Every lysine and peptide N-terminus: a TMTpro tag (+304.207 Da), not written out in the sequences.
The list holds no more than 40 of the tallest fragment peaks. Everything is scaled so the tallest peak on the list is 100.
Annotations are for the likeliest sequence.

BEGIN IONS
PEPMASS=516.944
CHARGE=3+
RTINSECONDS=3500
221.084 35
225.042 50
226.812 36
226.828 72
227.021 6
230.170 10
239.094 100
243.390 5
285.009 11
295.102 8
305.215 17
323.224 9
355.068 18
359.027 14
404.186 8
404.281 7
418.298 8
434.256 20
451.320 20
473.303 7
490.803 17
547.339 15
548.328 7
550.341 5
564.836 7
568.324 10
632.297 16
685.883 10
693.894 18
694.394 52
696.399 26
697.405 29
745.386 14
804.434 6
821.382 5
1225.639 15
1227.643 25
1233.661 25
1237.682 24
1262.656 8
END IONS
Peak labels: y3 404.19 | y5 632.30 | y6 745.39 | b1 434.26 | b2 547.34 | b4 804.43 | whole tag 305.22
Plausible peptides:
* EIQEIDLNDR - probable
PTMs: only the fixed ones
Intensity explained: 12%
Backbone bonds with an ion: 5 of 9
Source protein: Uncharacterized protein (Bd1184, Q6MNQ6)
Neutral mass: 1547.810 Da
Residues whose order the peaks leave open: Q3-E4, D6-L7, N8-R10

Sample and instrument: The specimen is from Bdellovibrio bacteriovorus HD100. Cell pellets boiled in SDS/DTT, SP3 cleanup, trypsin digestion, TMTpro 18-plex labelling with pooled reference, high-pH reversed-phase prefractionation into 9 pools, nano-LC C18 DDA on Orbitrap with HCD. Recorded for this sample: strain: HD100 and K-12 MG1655; material: cell pellet; genotype: wild type; medium: Ca/HEPES buffer. Enzymatic digestion was performed using trypsin. Measured on Orbitrap Fusion Lumos.